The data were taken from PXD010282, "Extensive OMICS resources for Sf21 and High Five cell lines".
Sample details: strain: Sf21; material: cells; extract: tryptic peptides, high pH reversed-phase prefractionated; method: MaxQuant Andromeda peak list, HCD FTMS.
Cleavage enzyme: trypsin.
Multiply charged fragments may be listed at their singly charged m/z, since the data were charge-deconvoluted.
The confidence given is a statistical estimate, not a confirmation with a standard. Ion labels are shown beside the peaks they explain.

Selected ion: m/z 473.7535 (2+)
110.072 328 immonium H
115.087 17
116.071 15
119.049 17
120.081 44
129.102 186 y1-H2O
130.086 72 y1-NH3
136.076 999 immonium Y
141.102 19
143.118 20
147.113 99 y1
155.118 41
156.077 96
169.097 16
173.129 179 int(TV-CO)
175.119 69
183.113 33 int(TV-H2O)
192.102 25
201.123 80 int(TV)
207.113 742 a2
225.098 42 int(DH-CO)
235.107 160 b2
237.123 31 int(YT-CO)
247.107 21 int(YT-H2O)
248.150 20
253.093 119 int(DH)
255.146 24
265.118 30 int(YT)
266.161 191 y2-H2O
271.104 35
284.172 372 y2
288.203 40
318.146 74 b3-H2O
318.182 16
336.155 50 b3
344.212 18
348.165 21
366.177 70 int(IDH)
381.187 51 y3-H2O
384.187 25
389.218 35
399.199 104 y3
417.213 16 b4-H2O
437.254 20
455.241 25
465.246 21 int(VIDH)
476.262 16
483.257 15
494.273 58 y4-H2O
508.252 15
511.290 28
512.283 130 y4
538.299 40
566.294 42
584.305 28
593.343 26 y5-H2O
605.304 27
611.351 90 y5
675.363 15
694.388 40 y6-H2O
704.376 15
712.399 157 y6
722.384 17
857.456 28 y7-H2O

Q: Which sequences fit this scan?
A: AYTVIDHK
Chance of being right: 0.99

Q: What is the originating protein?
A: Succinate dehydrogenase [ubiquinone] flavoprotein subunit, mitochondrial (LOC118271964, A0A9R0D881, Spodoptera frugiperda), residues 46 to 53.

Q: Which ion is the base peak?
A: The peak at m/z 136.076 comes from immonium Y, that is, the immonium ion of tyrosine.

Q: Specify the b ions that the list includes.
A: b2 and b3.